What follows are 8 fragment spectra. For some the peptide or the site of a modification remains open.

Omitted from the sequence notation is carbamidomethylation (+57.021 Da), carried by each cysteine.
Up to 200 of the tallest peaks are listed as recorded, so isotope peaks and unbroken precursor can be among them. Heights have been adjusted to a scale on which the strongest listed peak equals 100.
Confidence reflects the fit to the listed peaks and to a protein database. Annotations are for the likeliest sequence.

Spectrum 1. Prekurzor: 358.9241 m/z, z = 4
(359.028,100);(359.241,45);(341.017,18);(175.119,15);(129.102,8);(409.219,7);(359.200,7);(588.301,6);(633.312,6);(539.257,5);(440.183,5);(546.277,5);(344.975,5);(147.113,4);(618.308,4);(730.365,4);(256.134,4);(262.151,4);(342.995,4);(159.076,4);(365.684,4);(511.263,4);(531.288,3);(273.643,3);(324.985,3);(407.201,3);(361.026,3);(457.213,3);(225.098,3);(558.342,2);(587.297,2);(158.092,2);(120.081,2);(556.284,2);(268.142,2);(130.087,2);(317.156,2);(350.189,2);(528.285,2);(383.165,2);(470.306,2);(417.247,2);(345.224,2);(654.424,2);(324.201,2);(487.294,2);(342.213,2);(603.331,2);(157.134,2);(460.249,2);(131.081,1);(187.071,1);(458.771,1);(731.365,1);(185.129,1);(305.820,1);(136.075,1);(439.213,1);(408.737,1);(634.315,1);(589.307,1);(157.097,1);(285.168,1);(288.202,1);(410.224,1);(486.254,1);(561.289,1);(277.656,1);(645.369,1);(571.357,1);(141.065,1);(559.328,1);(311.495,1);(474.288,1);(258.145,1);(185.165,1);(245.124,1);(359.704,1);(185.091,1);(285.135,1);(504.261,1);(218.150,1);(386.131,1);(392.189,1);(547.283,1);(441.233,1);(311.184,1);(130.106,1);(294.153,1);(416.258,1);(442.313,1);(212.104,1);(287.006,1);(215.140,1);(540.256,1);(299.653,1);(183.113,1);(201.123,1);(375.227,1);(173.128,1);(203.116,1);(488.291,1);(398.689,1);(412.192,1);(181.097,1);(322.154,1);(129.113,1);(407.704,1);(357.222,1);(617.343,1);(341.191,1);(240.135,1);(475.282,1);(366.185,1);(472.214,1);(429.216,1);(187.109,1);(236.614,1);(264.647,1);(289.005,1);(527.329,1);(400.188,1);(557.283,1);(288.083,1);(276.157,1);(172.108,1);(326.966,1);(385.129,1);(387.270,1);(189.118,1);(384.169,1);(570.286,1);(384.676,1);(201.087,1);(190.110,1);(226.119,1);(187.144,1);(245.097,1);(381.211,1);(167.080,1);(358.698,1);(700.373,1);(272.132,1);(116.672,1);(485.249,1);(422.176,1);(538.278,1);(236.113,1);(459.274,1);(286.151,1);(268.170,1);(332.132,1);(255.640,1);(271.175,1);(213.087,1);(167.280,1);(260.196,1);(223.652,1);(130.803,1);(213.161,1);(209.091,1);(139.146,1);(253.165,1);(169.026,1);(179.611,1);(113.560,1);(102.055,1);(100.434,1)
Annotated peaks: y1 +R at 175.12; y2 +S at 262.15; y3 +F at 409.22; y4 +H at 546.28; y4²⁺ at 273.64; y5 +S at 633.31; y5²⁺ at 317.16; y6 +P at 730.37; y6²⁺ at 365.68; b2 +QR at 285.17; b3 +N[+0.9840] at 400.19; b4 +G at 457.21; b5 +V at 556.28; y1-NH3 at 158.09; y2-NH3 at 245.12; y3-NH3 at 392.19; b2-NH3 at 268.14; b3-NH3 at 383.17; b4-NH3 at 440.18; b5-H2O at 538.28; b5-NH3 at 539.26; a5 at 528.29; immonium F at 120.08; immonium R at 129.11; y6²⁺+i at 366.19; b3-NH3+i at 384.17; y3+i at 410.22; b5-NH3+i at 540.26; y4+i at 547.28; b5+i at 557.28; y5+i at 634.32; y6+i at 731.37
Putative peptide: QRN[+0.9840]GVM[+15.9949]PSHFSR
ID confidence: 0.98
Modified residues: deamidation on N3 and oxidation on M6
Monoisotopic mass: 1431.6677 Da
From protein: Small ribosomal subunit protein eS19 (RPS19, P39019)
Neutral mass: 1431.667 Da

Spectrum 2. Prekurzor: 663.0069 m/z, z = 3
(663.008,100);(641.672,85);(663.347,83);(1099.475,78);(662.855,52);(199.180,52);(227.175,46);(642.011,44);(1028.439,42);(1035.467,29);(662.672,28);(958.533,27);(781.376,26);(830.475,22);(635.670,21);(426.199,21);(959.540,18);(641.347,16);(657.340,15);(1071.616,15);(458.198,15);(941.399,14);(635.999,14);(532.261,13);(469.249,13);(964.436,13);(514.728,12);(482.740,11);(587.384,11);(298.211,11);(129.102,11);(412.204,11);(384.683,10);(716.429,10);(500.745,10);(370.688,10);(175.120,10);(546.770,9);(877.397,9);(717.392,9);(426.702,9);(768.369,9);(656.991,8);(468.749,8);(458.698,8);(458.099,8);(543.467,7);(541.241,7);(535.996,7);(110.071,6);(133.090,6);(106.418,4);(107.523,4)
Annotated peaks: y1 +R at 175.12; y5 at 587.38; y6 +E at 716.43; y7 +N at 830.48; y8 +Q at 958.53; y9 +I at 1071.62; b6 at 768.37; b6²⁺ at 384.68; b7²⁺ +M[+15.9949] at 458.20; prec-NH3³⁺ at 656.99; prec³⁺ at 662.67; immonium H at 110.07; b7²⁺+i at 458.70; prec³⁺+i at 663.01; prec³⁺+2i at 663.35; y8+i at 959.54
Putative peptide: CRGKEHM[+15.9949]IQNEVSILR with an M+1 precursor
ID confidence: 0.90
Modified residues: oxidation on M7
Monoisotopic mass: 1984.9935 Da
From protein: Serine/threonine-protein kinase DCLK1 (DCLK1, O15075)
Neutral mass: 1985.999 Da (M+1 peak)

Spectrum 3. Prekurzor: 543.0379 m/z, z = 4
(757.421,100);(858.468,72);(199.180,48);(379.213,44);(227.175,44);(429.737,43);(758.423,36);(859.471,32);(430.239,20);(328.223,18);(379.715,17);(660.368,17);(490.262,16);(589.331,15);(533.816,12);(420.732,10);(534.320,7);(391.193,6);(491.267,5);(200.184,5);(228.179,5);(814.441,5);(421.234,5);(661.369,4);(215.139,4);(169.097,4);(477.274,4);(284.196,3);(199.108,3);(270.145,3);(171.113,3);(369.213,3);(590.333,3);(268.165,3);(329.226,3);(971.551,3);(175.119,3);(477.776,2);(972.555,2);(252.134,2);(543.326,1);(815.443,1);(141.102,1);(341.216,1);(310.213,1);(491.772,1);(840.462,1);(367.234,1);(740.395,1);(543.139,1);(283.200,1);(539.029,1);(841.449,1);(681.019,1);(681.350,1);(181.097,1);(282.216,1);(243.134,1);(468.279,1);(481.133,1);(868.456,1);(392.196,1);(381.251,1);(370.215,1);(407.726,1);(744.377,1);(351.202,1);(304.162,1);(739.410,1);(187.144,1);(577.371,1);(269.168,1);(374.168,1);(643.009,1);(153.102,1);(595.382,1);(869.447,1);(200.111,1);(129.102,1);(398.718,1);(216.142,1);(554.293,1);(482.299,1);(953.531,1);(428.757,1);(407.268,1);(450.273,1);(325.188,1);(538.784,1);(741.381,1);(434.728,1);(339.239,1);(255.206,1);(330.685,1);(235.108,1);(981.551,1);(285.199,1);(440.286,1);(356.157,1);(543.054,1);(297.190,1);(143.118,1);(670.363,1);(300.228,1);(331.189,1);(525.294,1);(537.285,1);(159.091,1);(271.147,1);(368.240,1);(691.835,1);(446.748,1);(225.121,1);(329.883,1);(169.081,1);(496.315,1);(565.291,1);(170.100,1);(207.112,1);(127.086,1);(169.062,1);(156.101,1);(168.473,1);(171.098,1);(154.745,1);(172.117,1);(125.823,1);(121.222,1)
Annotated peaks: y5 at 589.33; y6 +A at 660.37; y6²⁺ at 330.69; y7 +P at 757.42; y7²⁺ at 379.21; y8 +G at 814.44; y8²⁺ at 407.73; b2 +AV at 171.11; b4 +AV at 341.22; y7-H2O at 739.41; y7-NH3 at 740.40; y8-H2O²⁺ at 398.72; b2-H2O at 153.10; a2 at 143.12; b2+i at 172.12; y6²⁺+i at 331.19; y7²⁺+i at 379.72; y5+i at 590.33; y6+i at 661.37; y7+i at 758.42; y8+i at 815.44
Putative peptide: AVAVAM[+15.9949]AGALIGSEPGPAEELAK with an M+1 precursor
ID confidence: 0.85
Other contenders: AVAVAMAGALIGSEP[+15.9949]GPAEELAK with an M+1 precursor 0.05
The fragments leave the site open.
Modified residues: oxidation on M6
Monoisotopic mass: 2167.1195 Da
From protein: ATP-dependent RNA helicase DHX8 (DHX8, Q14562)
Neutral mass: 2168.122 Da (M+1 peak)

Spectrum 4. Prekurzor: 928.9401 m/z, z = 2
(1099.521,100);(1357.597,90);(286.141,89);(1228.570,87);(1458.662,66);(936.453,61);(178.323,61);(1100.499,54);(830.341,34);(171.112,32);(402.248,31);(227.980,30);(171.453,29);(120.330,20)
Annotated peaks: y4 at 402.25; y8 at 936.45; y9 +Y at 1099.52; y10 +Q[+0.9840] at 1228.57; y11 +E at 1357.60; y12 +T at 1458.66; b2 +VA at 171.11; b3 +D at 286.14
Putative peptide: VADLTEQ[+0.9840]YNEQYGAVR
ID confidence: 0.95
Modified residues: deamidation on Q7
Monoisotopic mass: 1855.8588 Da
From protein: RNA-binding protein 4 (RBM4, Q9BWF3)
Neutral mass: 1855.866 Da

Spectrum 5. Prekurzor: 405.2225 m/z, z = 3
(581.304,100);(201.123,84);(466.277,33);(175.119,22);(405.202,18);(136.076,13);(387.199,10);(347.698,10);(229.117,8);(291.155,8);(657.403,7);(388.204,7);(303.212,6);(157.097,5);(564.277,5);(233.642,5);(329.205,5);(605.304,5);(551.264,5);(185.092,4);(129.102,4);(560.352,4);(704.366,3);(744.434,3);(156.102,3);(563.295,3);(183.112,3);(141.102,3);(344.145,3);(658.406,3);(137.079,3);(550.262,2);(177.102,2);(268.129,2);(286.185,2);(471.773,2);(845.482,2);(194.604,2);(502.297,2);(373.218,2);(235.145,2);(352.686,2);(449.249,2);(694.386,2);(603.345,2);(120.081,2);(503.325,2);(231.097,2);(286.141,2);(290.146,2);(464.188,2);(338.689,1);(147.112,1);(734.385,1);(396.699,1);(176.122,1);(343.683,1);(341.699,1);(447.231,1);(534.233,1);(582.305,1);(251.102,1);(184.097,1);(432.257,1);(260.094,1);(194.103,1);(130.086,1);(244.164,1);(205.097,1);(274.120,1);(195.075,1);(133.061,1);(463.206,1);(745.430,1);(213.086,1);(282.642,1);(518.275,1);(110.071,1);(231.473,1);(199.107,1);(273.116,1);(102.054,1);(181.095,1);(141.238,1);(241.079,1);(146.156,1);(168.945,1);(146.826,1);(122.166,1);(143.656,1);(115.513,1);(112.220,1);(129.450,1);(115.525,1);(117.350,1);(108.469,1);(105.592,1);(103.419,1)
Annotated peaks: y1 +K at 147.11; y2 +R at 303.21; y4 +SL at 503.33; y5 +G at 560.35; y6 +P at 657.40; y6²⁺ at 329.21; y7 +S at 744.43; y8 +T at 845.48; y9²⁺ +P at 471.77; b2 +SP at 185.09; y1-H2O at 129.10; y1-NH3 at 130.09; y2-NH3 at 286.19; a2 at 157.10; y6+i at 658.41
Putative peptide: SPSPTSPGSLRK
ID confidence: 0.90
Modified residues: none
Monoisotopic mass: 1212.6463 Da
From protein: Serine/threonine-protein kinase DCLK1 (DCLK1, O15075)
Neutral mass: 1212.646 Da
Peptide ends: one end was not made by the enzyme

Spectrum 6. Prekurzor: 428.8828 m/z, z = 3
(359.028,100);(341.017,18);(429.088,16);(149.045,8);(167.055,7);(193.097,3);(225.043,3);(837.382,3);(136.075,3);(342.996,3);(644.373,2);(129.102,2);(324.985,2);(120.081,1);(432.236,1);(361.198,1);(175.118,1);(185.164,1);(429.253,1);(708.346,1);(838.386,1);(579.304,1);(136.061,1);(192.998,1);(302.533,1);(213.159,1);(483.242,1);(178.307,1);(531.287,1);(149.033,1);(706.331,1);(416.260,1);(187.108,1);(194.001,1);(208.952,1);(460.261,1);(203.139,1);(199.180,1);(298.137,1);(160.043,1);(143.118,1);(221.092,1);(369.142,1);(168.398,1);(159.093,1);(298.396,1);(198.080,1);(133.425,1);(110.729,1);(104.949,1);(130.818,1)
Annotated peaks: y1 +R at 175.12; y2 +W at 361.20; y3 +A at 432.24; y4 +F at 579.30; y5 +Q[+0.9840] at 708.35; y6 +E at 837.38; y7²⁺ +K at 483.24; b2 +GY at 221.09; b6 at 706.33; a2 at 193.10; immonium F at 120.08; immonium Y at 136.08; immonium W at 159.09; y6+i at 838.39
Putative peptide: GYVKEQ[+0.9840]FAWR
ID confidence: 0.75
Neutral mass: 1283.627 Da

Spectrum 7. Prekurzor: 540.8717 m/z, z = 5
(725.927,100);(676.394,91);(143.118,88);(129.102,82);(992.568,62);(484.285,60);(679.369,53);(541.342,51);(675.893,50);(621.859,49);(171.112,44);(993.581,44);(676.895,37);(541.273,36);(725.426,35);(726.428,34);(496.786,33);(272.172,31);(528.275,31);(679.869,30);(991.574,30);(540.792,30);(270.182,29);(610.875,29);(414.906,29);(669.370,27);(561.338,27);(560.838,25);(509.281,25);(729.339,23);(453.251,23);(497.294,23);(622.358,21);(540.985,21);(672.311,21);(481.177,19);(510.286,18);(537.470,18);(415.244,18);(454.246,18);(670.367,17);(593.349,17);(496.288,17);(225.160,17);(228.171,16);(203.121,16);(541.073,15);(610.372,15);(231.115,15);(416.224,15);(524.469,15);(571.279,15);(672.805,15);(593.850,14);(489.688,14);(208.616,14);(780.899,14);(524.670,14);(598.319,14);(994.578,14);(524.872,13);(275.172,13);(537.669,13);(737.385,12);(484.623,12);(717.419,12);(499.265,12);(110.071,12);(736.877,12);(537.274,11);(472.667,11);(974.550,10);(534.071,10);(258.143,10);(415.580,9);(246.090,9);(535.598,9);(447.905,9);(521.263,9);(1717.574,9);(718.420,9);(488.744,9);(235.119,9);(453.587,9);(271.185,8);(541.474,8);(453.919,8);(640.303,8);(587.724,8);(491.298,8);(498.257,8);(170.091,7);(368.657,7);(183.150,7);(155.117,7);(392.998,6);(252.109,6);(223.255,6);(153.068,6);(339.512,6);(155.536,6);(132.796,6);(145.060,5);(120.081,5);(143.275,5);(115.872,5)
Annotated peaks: y4 at 416.22; y4²⁺ at 208.62; y9²⁺ at 491.30; y11²⁺ +GF at 593.35; y12²⁺ +G at 621.86; y12³⁺ at 414.91; y13²⁺ +N[+0.9840] at 679.37; y13³⁺ at 453.25; y14²⁺ +D at 736.88; b5 at 499.27; b6 +V at 598.32; b7 +A at 669.37; b9²⁺ +HT at 454.25; b11²⁺ +SM[+15.9949] at 571.28; b13²⁺ +SD at 672.31; b10-H2O²⁺ at 488.74; prec-H2O⁵⁺ at 537.27; prec-NH3⁵⁺ at 537.47; immonium H at 110.07; immonium F at 120.08; y12³⁺+i at 415.24; y12³⁺+2i at 415.58; y13³⁺+i at 453.59; y13³⁺+2i at 453.92; prec-NH3⁵⁺+i at 537.67; y11²⁺+i at 593.85; y12²⁺+i at 622.36; y13²⁺+i at 679.87; y14²⁺+i at 737.39
Putative peptide: RAPSSVAHTSM[+15.9949]SDN[+0.9840]GGFKRPLAPSGR
ID confidence: 0.85
Modified residues: oxidation on M11 and deamidation on N14
Monoisotopic mass: 2699.3198 Da
From protein: U5 small nuclear ribonucleoprotein TSSC4 (TSSC4, Q9Y5U2)
Neutral mass: 2699.322 Da

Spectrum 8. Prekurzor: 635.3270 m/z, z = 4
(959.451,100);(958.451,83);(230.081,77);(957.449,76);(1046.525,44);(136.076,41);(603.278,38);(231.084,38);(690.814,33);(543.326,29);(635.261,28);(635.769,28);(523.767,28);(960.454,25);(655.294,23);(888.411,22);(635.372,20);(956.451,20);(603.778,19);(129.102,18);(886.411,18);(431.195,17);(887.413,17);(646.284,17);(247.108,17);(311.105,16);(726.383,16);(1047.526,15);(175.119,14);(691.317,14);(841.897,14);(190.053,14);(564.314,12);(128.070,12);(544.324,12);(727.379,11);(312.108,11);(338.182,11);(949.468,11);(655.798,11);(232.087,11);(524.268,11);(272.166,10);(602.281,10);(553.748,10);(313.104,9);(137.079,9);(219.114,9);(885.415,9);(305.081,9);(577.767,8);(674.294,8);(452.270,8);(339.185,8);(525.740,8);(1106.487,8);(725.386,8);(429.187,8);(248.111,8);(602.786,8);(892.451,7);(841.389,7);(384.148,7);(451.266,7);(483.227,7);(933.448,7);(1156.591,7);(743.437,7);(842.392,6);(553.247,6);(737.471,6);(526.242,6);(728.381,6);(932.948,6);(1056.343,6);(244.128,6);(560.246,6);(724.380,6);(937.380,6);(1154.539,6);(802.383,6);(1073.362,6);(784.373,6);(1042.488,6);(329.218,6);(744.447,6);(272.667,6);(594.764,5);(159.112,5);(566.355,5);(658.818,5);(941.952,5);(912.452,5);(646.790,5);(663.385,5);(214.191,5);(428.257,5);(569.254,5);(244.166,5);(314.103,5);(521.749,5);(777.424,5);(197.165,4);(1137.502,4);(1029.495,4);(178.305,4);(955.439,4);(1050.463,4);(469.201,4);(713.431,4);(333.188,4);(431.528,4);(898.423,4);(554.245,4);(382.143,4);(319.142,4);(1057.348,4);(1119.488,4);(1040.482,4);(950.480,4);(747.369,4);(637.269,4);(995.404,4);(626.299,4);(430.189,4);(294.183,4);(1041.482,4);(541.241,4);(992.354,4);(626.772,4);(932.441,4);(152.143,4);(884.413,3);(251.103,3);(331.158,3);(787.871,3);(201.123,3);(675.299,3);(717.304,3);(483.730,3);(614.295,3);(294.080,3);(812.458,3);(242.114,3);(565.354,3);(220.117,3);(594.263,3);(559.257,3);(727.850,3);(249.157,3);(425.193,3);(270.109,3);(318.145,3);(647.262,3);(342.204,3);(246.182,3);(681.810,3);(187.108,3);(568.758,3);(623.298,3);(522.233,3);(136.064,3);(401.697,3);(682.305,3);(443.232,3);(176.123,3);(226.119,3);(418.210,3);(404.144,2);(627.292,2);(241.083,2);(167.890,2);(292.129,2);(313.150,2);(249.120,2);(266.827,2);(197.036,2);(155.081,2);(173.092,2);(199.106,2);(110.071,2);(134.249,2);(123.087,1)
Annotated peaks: y1 +R at 175.12; y3 +SA at 333.19; y5 +PL at 543.33; y5²⁺ at 272.17; y7 +SL at 743.44; b2 +YQ at 292.13; b3 +H at 429.19; b5 +PP at 623.30; b9²⁺ at 522.23; b15²⁺ at 841.39; b19²⁺ at 1046.53; y4-H2O at 428.26; b11-NH3²⁺ at 627.29; b17-H2O²⁺ at 932.44; immonium H at 110.07; immonium Y at 136.08; immonium Y+i at 137.08; y1+i at 176.12; y5²⁺+i at 272.67; b3+i at 430.19; y7+i at 744.45; b15²⁺+i at 841.90; b15²⁺+2i at 842.39; b17-H2O²⁺+i at 932.95; b17-H2O²⁺+2i at 933.45
Putative peptide: YQHPPEYGAARPAQDISLPLSAR with an M+1 precursor
ID confidence: 0.40
Other contenders: YQHPPEYGAARPAQ[+0.9840]DISLPLSAR 0.05
Deamidation and a 13C precursor both add about 1 Da.
Neutral mass: 2537.279 Da (M+1 peak)

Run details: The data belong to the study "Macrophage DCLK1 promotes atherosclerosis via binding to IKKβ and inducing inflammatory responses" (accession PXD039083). The sample comes from Homo sapiens. The protein sample was treated with trypsin for digestion. For these measurements the instrument was Q Exactive Plus and fragmentation was done by HCD.